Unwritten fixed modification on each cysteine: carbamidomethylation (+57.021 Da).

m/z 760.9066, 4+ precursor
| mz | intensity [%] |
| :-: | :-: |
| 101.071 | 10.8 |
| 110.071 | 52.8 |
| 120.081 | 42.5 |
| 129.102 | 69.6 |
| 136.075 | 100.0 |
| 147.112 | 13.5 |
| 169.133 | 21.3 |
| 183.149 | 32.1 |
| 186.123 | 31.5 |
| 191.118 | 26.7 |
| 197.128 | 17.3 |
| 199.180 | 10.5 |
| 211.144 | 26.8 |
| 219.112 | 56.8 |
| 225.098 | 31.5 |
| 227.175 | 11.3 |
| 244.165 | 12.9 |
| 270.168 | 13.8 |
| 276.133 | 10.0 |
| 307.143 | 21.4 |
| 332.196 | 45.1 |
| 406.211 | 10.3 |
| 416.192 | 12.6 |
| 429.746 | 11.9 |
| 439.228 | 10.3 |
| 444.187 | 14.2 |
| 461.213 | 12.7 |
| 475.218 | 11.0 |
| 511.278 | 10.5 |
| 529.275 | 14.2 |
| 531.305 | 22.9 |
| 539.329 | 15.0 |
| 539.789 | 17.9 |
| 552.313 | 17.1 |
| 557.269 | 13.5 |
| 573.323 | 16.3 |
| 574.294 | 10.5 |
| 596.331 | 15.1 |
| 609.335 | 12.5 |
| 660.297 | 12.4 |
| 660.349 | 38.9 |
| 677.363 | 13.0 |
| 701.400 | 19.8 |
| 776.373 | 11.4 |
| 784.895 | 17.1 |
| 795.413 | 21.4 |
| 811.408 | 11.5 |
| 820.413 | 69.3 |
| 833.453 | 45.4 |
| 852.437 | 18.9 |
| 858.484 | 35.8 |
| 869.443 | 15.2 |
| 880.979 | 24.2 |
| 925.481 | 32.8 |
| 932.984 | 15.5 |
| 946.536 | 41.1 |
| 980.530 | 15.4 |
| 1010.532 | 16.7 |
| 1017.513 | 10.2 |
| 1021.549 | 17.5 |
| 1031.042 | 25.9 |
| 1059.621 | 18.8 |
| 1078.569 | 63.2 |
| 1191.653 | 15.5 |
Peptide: HSITLGWGKPVYDGGAPIIGYVVEMRPK, probability 99%
Modifications: none
Mass error: -1.0 ppm
Intensity explained: 65%
Source protein: Titin (TTN, Q8WZ42)
Position in protein: 19438-19465
Measured neutral mass: 3039.597 Da
Labelled peaks: y1 +K (147.112) | y2 +P (244.165) | y4 +MR (531.305) | y5 +E (660.349) | y7 +VV (858.484) | y7 2+ (429.746) | y8 +Y (1021.549) | y8 2+ (511.278) | y9 +G (1078.569) | y9 2+ (539.789) | y10 +I (1191.653) | y10 2+ (596.331) | y12 2+ +PI (701.400) | y17 2+ (932.984) | y19 2+ +PV (1031.042) | b2 +HS (225.098) | b4 +IT (439.228) | b5 +L (552.313) | b6 +G (609.335) | b7 +W (795.413) | b8 +G (852.437) | b9 +K (980.530) | b15 2+ (784.895) | b16 2+ +A (820.413) | b18 2+ +PI (925.481) | b20 2+ +IG (1010.532) | y1-H2O (129.102) | b16-H2O 2+ (811.408) | internal PV-CO (169.133) | internal PI-CO (183.149) | internal GK (186.123) | internal PV (197.128) | internal II-CO (199.180) | internal PI (211.144) | internal II (227.175) | internal PVYD (475.218) | imm. H (110.071) | imm. Y (136.075)

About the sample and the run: The sample was obtained from Homo sapiens. The proteins had been digested by trypsin. Note that fragmentation was by HCD.